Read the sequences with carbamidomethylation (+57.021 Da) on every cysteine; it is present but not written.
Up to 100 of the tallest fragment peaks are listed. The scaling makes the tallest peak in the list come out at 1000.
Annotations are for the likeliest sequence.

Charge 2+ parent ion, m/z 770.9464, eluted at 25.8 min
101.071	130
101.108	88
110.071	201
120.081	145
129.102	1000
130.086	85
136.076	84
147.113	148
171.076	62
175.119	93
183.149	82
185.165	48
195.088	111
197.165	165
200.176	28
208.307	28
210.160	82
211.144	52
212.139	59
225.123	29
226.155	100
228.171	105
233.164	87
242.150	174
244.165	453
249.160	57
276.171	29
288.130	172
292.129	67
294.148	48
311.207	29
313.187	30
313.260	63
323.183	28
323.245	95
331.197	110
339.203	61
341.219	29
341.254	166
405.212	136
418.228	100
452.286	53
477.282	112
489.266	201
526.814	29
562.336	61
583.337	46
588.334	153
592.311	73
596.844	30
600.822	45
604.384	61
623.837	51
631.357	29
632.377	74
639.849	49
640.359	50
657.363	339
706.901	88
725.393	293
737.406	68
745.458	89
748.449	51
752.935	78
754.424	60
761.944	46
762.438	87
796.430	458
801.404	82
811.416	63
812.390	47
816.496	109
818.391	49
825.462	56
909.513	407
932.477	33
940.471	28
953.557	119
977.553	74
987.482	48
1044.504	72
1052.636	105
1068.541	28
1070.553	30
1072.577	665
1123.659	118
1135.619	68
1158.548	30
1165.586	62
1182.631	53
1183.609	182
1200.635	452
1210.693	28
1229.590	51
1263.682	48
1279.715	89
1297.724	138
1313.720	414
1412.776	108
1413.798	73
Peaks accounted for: 147.113: y1, 244.165: y2, 331.197: y3, 418.228: y4, 489.266: y5, 588.334: y6, 725.393: y7, 796.430: y8, 909.513: y9, 1072.577: y10, 1200.635: y11, 600.822: y11^2, 1313.720: y12, 657.363: y12^2, 1412.776: y13, 706.901: y13^2, 228.171: b2, 341.254: b3, 632.377: b5, 745.458: b6, 816.496: b7, 953.557: b8, 477.282: b8^2, 526.814: b9^2, 1123.659: b10, 562.336: b10^2, 1210.693: b11, 1297.724: b12, 129.102: y1-H2O, 130.086: y1-NH3, 226.155: y2-H2O, 313.187: y3-H2O, 1182.631: y11-H2O, 1183.609: y11-NH3, 592.311: y11-NH3^2, 210.160: b2-H2O, 211.144: b2-NH3, 323.245: b3-H2O, 452.286: b4-NH3, 596.844: b11-H2O^2, 1279.715: b12-H2O, 640.359: b12-H2O^2, 101.108: a1, 200.176: a2, 313.260: a3, 604.384: a5, 761.944: prec-H2O^2, 762.438: prec-NH3^2, 242.150: int. IQ, 292.129: int. QY, 341.219: int. VIQ, 101.071: immonium Q, 110.071: immonium H, 136.076: immonium Y
Assignment: KVIQYLAHVASSPK
Est. probability: 99%
PTMs: none; Chemical formula: C71H117N19O19; Bond coverage: 13 of 13; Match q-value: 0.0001; Taxon: Homo sapiens; Precursor neutral mass: 1539.878 Da; Order taken from the database: none
Likely also present: LYQSATQAVFQKR, 2+, precursor 770.42. Ions: 175.119: y1, 405.212: b3, 748.449: y6, 977.553: y8, 1135.619: y10, 1263.682: y11

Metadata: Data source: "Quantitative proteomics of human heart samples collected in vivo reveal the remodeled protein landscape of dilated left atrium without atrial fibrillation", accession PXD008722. Origin (species): Homo sapiens. Conditions of this sample: material: right atrium biopsy; clinical group: mitral valve regurgitation; fraction: 6. The enzyme used for digestion was trypsin. How were the spectra acquired? On Q Exactive, using HCD.